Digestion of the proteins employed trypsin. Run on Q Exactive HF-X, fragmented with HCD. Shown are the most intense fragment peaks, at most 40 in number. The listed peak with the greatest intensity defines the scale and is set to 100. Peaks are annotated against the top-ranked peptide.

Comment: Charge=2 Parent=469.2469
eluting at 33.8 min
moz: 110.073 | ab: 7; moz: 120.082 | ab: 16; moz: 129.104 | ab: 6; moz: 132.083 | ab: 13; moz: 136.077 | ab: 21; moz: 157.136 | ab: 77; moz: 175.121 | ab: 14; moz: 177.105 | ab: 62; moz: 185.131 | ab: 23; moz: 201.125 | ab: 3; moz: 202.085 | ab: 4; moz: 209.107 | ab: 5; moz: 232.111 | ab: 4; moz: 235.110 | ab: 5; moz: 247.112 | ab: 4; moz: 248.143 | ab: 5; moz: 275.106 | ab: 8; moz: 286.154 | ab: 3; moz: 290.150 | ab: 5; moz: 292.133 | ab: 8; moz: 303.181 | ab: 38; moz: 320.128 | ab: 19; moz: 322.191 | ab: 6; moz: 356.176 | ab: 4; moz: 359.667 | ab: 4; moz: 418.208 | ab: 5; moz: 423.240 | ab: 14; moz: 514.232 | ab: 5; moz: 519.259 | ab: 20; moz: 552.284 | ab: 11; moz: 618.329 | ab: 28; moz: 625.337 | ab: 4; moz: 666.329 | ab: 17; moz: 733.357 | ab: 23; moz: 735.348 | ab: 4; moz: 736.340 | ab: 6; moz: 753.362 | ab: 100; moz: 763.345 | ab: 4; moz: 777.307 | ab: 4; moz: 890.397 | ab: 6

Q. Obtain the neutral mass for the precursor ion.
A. 936.479 Da, where the mass equals 2 times (m/z − 1.00728).

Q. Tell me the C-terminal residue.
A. Arginine (R).

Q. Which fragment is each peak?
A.
y6 753.362
a2 157.136
b2 185.131
y5 666.329
immonium F 120.082
y1 175.121
y3 423.240
y4 552.284
y6-17 736.340
y2 322.191
int. SN 202.085
y6-18 735.348
int. LS 201.125

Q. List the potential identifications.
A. ALSNETFR - 0.99

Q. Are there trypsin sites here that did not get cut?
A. It has none.

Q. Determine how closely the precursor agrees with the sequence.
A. Error +13.6 ppm vs. calculated m/z 469.2405.